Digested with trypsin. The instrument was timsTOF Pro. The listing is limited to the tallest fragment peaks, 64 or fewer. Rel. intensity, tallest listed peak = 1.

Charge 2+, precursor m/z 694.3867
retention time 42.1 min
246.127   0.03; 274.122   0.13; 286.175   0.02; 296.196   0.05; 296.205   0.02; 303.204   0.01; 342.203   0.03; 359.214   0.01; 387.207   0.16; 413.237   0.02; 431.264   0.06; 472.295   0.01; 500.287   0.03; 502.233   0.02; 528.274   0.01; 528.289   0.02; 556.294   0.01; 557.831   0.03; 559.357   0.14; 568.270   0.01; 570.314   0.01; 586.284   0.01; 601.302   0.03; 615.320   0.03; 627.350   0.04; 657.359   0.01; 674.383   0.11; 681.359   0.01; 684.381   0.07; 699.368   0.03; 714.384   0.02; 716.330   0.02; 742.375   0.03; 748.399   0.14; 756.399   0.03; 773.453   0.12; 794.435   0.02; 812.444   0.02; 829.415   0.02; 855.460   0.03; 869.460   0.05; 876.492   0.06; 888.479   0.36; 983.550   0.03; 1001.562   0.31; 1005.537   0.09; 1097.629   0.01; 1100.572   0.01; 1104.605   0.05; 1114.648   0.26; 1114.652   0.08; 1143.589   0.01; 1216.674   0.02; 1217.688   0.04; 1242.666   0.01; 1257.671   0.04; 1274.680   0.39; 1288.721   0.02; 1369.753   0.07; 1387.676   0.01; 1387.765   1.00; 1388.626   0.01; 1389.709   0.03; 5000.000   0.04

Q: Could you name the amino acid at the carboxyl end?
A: It is lysine (K).

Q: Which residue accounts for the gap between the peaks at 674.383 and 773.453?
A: The gap equals 99.070 and corresponds to valine (V), which has a residue mass of 99.068.

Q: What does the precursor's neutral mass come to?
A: 1386.759 Da, obtained as 2 × (m/z − 1.00728).

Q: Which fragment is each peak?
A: y3 +GVK at 303.20, y4 +Q at 431.26, y5 +K at 559.36, y6 +D at 674.38, y7 +V at 773.45, y8 +D at 888.48, y9 +L at 1001.56, y10 +L at 1114.65, y10^2+ at 557.83, y11 +C(+57.02) at 1274.68, b2 +IC(+57.02) at 274.12, b3 +L at 387.21, b4 +L at 500.29, b5 +D at 615.32, b6 +V at 714.38, b7 +D at 829.42, y3-NH3 at 286.18, y6-NH3 at 657.36, y9-H2O at 983.55, y10-NH3 at 1097.63, a2 at 246.13, a3 at 359.21, a4 at 472.30, parent at 1387.77, int. LLD at 342.20, int. C(+57.02)LLD at 502.23

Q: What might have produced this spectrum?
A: IC(+57.02)LLDVDKQGVK
ID confidence: 99%
Close rivals: -